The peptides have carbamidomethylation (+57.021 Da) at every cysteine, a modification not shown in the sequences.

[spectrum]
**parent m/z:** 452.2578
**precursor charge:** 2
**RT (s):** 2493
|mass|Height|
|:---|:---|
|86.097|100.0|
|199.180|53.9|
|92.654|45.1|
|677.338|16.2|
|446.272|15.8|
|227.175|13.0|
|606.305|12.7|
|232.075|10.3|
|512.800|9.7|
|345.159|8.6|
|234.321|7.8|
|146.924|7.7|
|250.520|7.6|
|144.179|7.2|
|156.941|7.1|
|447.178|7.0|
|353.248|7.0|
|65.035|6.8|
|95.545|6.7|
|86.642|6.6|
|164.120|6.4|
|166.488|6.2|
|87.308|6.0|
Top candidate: LLACIASR (favoured, 75%)
Measured neutral mass: 902.501 Da
Peaks accounted for:
* 86.097 = imm L/I
* 199.180 = a2
* 227.175 = b2
* 232.075 = internal AC
* 345.159 = internal LAC
* 446.272 = y4
* 606.305 = y5
* 677.338 = y6

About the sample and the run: Species: Sparus aurata. Recorded for this sample: material: skin mucus; treatment: hypoxia. The sample was digested using trypsin. Instrument = Q Exactive.